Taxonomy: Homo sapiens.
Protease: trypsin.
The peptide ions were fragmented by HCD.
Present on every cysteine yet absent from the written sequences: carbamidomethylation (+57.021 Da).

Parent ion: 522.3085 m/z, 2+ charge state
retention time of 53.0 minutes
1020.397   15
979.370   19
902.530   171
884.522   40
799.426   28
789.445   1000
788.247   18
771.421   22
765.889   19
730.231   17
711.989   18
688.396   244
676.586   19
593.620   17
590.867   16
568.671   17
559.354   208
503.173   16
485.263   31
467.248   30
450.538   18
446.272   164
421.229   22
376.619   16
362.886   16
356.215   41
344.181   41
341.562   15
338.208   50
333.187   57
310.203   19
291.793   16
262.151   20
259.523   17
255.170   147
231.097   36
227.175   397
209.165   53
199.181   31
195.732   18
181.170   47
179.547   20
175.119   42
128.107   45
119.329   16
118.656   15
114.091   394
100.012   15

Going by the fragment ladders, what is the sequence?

Precursor m/z 522.3085, charge 2+, neutral mass 1042.602 Da.

y series | from C-terminus | start H2O + H+ (19.018):
y1 175.119: +156.101 = R
y2 262.151: +87.032 = S
y3 333.187: +71.036 = A
y4 446.272: +113.085 = L/I
y5 559.354: +113.082 = L/I
y6 688.396: +129.042 = E
y7 789.445: +101.049 = T
y8 902.530: +113.085 = L/I
The last y ion falls 141.08 short of MH+, which corresponds to V with the terminal +42.01

b series read N-terminus first; origin at a proton (1.007):
b ion 255.170: +254.163 = unidentified residues
b ion 356.215: +101.045 = T
b ion 485.263: +129.048 = E

The peptide comes out as (+42.01)-VLTEIIASR, calculated mass 1042.602 Da. The steps do not tell L from I, so the letters chosen there are not shown by the ladders.

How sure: 0.99
Fragment matches: 114.091 is a1, 175.119 is y1, 227.175 is a2, 231.097 is internal TE, 255.170 is b2, 262.151 is y2, 333.187 is y3, 338.208 is b3-H2O, 344.181 is internal LTE, 356.215 is b3, 446.272 is y4, 467.248 is b4-H2O, 485.263 is b4, 559.354 is y5, 688.396 is y6, 789.445 is y7, 884.522 is y8-H2O, 902.530 is y8